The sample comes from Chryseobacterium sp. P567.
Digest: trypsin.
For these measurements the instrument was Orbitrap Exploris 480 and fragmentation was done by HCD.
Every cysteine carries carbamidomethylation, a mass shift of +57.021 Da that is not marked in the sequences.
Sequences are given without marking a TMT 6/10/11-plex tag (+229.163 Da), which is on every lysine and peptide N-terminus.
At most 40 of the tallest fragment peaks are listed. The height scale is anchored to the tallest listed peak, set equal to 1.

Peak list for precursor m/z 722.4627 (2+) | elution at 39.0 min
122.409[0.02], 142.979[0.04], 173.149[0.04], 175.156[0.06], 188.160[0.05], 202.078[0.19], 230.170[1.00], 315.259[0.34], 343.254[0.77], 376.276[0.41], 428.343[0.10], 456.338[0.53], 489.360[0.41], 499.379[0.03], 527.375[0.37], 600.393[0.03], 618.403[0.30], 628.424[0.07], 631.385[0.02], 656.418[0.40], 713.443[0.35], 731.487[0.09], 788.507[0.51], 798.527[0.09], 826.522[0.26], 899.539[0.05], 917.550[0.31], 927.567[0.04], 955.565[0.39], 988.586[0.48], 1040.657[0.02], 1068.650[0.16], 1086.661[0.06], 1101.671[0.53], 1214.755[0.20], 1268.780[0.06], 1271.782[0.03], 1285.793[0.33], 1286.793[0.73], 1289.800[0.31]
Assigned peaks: 376.276 y1 +K, 489.360 y2 +L, 618.403 y3 +E, 731.487 y4 +I, 788.507 y5 +G, 917.550 y6 +E, 988.586 y7 +A, 1101.671 y8 +L, 343.254 b1 +L, 456.338 b2 +L, 527.375 b3 +A, 656.418 b4 +E, 713.443 b5 +G, 826.522 b6 +I, 955.565 b7 +E, 1068.650 b8 +L, 600.393 y3-H2O, 899.539 y6-H2O, 315.259 a1, 428.343 a2, 499.379 a3, 628.424 a4, 798.527 a6, 927.567 a7, 1040.657 a8, 230.170 tag ion
Possible sequences:
1. LLAEGIELK (prob. 99%)
Mods: only the fixed ones
Monoisotopic mass: 1442.9114 Da
Mass error: -0.4 ppm
Share of listed intensity explained: 79%
Cleavages seen: 8 of 8
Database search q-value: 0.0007
Residues the ladder does not order: none